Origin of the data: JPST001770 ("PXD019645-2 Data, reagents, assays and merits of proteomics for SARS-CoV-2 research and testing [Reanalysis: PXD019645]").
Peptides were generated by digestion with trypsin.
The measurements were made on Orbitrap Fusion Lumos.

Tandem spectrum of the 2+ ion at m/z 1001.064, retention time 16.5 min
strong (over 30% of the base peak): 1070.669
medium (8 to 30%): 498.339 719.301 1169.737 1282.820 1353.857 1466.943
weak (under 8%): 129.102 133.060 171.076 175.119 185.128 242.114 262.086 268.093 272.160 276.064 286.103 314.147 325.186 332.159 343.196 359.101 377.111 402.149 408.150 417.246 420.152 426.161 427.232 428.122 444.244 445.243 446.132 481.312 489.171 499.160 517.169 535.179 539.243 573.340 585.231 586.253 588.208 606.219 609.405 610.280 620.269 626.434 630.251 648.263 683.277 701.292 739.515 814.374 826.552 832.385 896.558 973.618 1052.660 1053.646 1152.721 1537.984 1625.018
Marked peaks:
- 175.119: y1 +R
- 498.339: y4 +PLL
- 626.434: y5 +K
- 739.515: y6 +I
- 826.552: y7 +S
- 973.618: y8 +F
- 1070.669: y9 +P
- 1169.737: y10 +V
- 1282.820: y11 +L
- 1353.857: y12 +A
- 1466.943: y13 +L
- 1537.984: y14 +A
- 1625.018: y15 +S
- 276.064: b2 +DC[Carbamidomethyl]
- 377.111: b3 +T
- 535.179: b5 +SA
- 648.263: b6 +L
- 719.301: b7 +A
- 832.385: b8 +L
- 481.312: y4-NH3
- 609.405: y5-NH3
- 1052.660: y9-H2O
- 1053.646: y9-NH3
- 1152.721: y10-NH3
- 359.101: b3-H2O
- 446.132: b4-H2O
- 517.169: b5-H2O
- 630.251: b6-H2O
- 701.292: b7-H2O
- 814.374: b8-H2O
- 620.269: a6
- 185.128: internal AL
- 262.086: internal C[Carbamidomethyl]T
- 272.160: internal SAL
- 314.147: internal PFS-H2O
- 332.159: internal PFS
- 343.196: internal SALA
- 420.152: internal C[Carbamidomethyl]TSA
- 445.243: internal PFSI
- 573.340: internal PFSIK
Putative peptide: DC[Carbamidomethyl]TSALALVPFSIKPLLR
Assignment confidence: tentative, 50%
Not ruled out: DC[Carbamidomethyl]TSALALVPFSLKPLLR [tentative, 50%]
Precursor neutral mass: 2000.113 Da